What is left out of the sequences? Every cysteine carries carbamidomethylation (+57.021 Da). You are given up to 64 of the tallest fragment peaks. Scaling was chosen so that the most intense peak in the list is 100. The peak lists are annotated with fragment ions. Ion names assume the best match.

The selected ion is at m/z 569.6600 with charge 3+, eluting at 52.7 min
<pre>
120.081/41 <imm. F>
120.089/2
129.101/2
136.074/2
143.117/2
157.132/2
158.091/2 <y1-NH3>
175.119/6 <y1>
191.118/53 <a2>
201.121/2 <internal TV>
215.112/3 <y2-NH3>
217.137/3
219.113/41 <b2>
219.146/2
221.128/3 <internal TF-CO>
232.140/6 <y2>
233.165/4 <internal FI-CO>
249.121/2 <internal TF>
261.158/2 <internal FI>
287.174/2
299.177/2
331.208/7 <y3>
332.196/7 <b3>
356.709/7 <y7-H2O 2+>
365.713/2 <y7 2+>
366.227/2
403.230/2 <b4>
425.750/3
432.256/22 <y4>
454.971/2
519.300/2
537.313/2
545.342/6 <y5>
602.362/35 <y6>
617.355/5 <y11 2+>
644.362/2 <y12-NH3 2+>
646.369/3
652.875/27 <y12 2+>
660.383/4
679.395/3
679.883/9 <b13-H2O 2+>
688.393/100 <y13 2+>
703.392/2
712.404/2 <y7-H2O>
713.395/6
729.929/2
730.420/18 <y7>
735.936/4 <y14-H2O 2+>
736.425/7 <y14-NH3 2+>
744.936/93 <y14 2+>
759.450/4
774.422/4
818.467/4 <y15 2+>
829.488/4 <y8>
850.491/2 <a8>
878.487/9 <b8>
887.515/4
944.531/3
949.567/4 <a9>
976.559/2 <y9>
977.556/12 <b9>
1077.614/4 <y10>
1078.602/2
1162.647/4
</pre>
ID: AFIAARTFVQGLTVGR
Confidence: 99%
Modified residues: none | Molecular formula: C78H127N23O20 | Precursor error: -2.7 ppm | Share of listed intensity explained: 89% | Cleavages seen: 15 of 15 | Protein's organism: Homo sapiens

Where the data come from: Organism of origin: Homo sapiens. The protease used was trypsin. Fragmentation type: HCD.